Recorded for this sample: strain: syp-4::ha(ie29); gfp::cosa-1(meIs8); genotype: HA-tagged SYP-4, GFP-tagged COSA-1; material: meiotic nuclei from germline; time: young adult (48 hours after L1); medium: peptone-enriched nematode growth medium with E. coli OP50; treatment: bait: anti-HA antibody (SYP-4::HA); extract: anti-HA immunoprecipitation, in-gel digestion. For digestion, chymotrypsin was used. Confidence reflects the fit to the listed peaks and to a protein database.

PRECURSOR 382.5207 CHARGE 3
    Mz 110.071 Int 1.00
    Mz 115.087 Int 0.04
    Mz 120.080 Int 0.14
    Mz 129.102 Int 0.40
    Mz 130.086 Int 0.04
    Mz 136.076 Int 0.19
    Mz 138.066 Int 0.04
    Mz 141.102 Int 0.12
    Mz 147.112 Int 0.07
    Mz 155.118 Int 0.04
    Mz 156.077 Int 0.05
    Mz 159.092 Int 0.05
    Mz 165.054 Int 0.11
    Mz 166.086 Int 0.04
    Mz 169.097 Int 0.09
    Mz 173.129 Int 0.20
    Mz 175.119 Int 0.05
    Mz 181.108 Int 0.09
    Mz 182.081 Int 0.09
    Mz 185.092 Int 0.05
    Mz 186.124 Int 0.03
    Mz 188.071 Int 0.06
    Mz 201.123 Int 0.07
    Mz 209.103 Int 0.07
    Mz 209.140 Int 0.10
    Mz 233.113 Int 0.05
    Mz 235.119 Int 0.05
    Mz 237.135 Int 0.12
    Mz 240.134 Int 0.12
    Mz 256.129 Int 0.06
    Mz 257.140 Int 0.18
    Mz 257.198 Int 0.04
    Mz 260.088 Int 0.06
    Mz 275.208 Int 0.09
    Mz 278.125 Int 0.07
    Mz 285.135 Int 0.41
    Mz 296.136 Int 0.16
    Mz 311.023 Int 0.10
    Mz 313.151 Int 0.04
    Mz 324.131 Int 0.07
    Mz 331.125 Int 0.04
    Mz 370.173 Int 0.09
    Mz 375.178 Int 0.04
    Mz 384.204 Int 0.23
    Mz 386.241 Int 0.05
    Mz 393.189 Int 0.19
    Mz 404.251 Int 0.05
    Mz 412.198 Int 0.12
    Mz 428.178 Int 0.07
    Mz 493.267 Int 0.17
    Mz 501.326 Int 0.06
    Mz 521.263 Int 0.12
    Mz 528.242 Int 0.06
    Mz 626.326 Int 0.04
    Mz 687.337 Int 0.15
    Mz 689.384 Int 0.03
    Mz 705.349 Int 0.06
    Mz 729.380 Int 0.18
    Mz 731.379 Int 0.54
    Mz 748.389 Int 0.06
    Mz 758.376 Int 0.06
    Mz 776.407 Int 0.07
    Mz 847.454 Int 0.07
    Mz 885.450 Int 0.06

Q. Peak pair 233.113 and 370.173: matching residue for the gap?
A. Spacing 137.060 -> histidine (H), residue mass 137.059.

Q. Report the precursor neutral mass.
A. 1144.540 Da [(m/z − 1.00728) × 3].

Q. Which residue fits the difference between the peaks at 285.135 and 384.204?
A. Observed difference: 99.069. Matching residue: valine (V). Residue mass: 99.068.

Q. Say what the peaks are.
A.
233.113 → y2
370.173 → y3
528.242 → y5
313.151 → y6^2
285.135 → b2
384.204 → b3
521.263 → b4
705.349 → b6
687.337 → b6-18
758.376 → b7-18
257.140 → a2
493.267 → a4
256.129 → PSA internal
278.125 → SAH-18 internal
296.136 → SAH internal
393.189 → HPSA internal
110.071 → imm. H
120.080 → imm. F

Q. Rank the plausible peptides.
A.
1. HFVHPSAHVD: high